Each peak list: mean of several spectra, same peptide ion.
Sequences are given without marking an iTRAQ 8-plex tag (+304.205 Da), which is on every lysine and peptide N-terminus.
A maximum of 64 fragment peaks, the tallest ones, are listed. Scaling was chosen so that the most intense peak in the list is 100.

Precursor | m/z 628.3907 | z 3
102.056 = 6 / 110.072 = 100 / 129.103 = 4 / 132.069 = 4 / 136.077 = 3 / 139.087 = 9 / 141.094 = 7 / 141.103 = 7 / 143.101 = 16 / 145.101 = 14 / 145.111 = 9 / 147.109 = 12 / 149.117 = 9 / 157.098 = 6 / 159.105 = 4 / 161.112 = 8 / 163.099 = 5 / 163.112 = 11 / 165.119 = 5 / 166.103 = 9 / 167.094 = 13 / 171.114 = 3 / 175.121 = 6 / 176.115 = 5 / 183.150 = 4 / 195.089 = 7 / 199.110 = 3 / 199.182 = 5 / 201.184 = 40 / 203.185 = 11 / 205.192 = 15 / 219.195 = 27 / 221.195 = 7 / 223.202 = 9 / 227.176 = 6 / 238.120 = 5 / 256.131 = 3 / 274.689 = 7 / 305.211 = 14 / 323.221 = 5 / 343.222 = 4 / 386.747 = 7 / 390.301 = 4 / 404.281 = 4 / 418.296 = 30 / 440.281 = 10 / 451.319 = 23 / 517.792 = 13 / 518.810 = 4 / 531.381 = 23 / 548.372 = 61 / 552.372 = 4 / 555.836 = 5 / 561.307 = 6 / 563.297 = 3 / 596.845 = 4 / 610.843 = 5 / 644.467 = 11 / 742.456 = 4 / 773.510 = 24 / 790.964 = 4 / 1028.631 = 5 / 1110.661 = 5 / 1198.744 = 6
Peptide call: LLIEPTGLGHPK - 99%
Theoretical neutral mass: 1882.1501 Da
Matched intensity: 54%
Source protein: Zinc chaperone YeiR (yeiR, P33030)
Organism: Escherichia coli
Order not shown by the fragments: P5-G7
Assigned peaks: 110.072 imm. H; 548.372 y2; 418.296 b1; 773.510 b4; 451.319 y1; 531.381 b2; 305.211 intact tag; 167.094 internal-GH-CO; 644.467 b3; 195.089 internal-GH; 274.689 y2^2+; 102.056 imm. E; 227.176 internal-LI; 1198.744 b9; 555.836 y8^2+; 199.182 internal-LI-CO; 1028.631 b7; 1110.661 y8; 238.120 internal-PTG-H2O; 390.301 a1; 742.456 y4; 343.222 y3^2+; 171.114 internal-GL; 199.110 internal-PT; 563.297 internal-PTGLGH; 256.131 internal-PTG

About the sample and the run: The material is from Escherichia coli. Fragmentation was carried out by HCD.